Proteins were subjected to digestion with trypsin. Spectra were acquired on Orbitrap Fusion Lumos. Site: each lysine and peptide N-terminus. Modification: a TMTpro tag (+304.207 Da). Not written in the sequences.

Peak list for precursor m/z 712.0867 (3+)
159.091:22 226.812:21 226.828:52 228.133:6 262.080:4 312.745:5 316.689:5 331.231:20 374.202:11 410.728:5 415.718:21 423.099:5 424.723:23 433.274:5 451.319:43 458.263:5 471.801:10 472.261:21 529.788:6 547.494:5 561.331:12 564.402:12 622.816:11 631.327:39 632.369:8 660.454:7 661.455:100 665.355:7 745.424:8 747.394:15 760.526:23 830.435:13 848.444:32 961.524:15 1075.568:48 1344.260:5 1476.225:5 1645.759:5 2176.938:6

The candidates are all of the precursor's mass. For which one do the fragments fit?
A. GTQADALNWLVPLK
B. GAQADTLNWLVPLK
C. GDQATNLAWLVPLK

B
In terms of matched b and y ions, the counts are 8 for A, 12 for B and 6 for C.

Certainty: 99%
Assigned peaks: W immonium (159.091), internal LN (228.133), y3++ (331.231), b2+ (433.274), y1+ (451.319), b3+ (561.331), y2+ (564.402), b4+ (632.369), y3+ (661.455), b5+ (747.394), y4+ (760.526), b6-H2O+ (830.435), b6+ (848.444), b7+ (961.524), b8+ (1075.568)